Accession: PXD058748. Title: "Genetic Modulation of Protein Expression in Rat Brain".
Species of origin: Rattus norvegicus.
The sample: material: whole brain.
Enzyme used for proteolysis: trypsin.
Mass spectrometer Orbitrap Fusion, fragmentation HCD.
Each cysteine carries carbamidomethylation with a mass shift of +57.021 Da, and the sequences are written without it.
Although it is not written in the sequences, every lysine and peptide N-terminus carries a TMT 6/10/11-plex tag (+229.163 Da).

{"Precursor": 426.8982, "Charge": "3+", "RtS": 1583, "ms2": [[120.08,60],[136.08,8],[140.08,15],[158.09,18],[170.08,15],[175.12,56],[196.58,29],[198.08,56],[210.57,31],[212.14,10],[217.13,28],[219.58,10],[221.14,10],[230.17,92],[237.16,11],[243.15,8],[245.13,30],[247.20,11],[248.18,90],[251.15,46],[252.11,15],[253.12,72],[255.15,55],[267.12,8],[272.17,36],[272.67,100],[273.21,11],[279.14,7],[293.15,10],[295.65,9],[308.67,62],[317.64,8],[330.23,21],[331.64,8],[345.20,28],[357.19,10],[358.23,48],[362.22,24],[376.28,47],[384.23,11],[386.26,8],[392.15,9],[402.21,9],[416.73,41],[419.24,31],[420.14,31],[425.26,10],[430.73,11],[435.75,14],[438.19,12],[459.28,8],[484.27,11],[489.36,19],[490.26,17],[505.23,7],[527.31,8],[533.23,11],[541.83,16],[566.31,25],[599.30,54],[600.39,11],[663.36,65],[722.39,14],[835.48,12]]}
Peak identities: 175.12 -> y1 +R, 272.17 -> y2 +P, 419.24 -> y3 +F, 566.31 -> y4 +F, 663.36 -> y5 +P, 345.20 -> b1 +D, 251.15 -> b2^2 +R, 308.67 -> b3^2 +D, 357.19 -> b4^2 +P, 430.73 -> b5^2 +F, 158.09 -> y1-NH3, 255.15 -> y2-NH3, 402.21 -> y3-NH3, 484.27 -> b2-NH3, 599.30 -> b3-NH3, 120.08 -> Imm-F, 230.17 -> cleaved tag
ID: DRDPFFPR (0.99)
Modified residues: only the fixed ones; Formula: C56[13C]4H88N15[15N]O15; Explained intensity: 40%; Cleavages seen: 7 of 7; Precursor neutral mass: 1277.673 Da; Residues whose order the peaks leave open: none